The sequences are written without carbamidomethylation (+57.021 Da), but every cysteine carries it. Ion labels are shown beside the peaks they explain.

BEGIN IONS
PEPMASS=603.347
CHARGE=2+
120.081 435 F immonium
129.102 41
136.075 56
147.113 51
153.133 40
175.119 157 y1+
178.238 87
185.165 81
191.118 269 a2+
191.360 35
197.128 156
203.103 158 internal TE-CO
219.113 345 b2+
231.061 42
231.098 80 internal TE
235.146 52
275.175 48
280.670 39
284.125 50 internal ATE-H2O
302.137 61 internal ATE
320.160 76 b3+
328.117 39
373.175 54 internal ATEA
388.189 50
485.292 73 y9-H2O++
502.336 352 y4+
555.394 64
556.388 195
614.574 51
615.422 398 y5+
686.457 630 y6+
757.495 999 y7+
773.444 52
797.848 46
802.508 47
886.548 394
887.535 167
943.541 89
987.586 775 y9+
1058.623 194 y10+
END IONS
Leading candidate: FATEAAITILR
Estimated confidence: 99%
Not ruled out: none
Molecular formula: C55H92N14O16
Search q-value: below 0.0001
Measured neutral mass: 1204.679 Da
Order taken from the database: T8-L10

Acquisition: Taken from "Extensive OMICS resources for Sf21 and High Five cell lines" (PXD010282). Organisms in this study: Spodoptera frugiperda and Trichoplusia ni. Conditions of this sample: strain: High Five; material: cells; extract: tryptic peptides, high pH reversed-phase prefractionated; method: MaxQuant Andromeda peak list, HCD FTMS. Peptides were generated by digestion with trypsin. The peak lists were processed by MaxQuant, which moves fragments of known charge to their 1+ m/z.